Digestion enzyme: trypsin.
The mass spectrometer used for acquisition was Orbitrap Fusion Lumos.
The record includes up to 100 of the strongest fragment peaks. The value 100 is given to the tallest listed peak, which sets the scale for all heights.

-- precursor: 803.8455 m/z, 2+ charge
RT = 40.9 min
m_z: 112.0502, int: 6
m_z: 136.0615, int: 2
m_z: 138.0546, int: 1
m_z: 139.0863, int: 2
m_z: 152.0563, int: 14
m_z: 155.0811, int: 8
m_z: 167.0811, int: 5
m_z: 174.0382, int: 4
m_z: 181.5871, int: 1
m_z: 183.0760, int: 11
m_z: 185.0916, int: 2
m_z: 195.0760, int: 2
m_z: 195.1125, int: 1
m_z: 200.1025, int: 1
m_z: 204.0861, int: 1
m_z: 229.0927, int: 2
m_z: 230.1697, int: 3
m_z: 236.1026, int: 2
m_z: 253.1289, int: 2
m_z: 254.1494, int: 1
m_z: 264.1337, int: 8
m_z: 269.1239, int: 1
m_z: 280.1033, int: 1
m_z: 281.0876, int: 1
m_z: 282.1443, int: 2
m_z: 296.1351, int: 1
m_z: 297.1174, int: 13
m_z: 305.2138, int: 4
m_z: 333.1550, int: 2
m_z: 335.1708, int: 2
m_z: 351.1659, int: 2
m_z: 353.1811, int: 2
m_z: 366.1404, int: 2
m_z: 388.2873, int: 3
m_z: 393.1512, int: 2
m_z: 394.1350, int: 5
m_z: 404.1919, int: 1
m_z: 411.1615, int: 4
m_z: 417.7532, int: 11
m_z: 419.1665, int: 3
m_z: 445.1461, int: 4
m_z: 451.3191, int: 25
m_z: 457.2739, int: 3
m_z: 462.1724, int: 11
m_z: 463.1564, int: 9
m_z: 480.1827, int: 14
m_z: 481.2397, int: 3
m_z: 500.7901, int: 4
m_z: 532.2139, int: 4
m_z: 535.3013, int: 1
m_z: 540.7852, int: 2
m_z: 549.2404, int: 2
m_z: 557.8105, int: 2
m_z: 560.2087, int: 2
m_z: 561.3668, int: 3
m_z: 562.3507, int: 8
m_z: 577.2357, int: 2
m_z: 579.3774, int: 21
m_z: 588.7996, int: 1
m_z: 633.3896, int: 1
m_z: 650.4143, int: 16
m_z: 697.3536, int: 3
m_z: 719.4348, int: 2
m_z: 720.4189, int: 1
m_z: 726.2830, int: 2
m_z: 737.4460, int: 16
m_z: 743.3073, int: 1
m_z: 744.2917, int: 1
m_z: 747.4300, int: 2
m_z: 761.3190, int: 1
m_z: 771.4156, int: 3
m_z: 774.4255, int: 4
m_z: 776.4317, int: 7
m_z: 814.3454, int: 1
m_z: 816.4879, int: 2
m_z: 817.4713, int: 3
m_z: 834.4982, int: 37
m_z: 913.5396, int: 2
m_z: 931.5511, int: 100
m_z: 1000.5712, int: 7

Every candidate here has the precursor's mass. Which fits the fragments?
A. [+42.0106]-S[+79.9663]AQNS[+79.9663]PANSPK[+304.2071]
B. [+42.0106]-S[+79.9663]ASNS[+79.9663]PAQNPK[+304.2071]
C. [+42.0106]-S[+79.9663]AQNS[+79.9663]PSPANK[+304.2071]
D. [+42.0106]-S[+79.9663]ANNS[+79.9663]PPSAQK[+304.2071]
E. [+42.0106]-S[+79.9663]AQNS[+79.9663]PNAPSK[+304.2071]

D = [+42.0106]-S[+79.9663]ANNS[+79.9663]PPSAQK[+304.2071].

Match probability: 0.99
Matched peaks:
- 167.0811: PS-H2O internal
- 183.0760: b2-H3PO4
- 185.0916: PS internal
- 195.1125: PP internal
- 200.1025: AQ internal
- 229.0927: NN internal
- 264.1337: PPS-H2O internal
- 282.1443: PPS internal
- 297.1174: b3-H3PO4
- 305.2138: tag ion
- 353.1811: PPSA internal
- 411.1615: b4-H3PO4
- 417.7532: y5(2+)
- 451.3191: y1
- 457.2739: y6-H2O(2+)
- 481.2397: PPSAQ internal
- 500.7901: y7-H3PO4(2+)
- 557.8105: y8-H3PO4(2+)
- 561.3668: y2-H2O
- 562.3507: y2-NH3
- 579.3774: y2
- 633.3896: y3-NH3
- 650.4143: y3
- 719.4348: y4-H2O
- 720.4189: y4-NH3
- 737.4460: y4
- 816.4879: y5-H2O
- 817.4713: y5-NH3
- 834.4982: y5
- 913.5396: y6-H2O
- 931.5511: y6
- 1000.5712: y7-H3PO4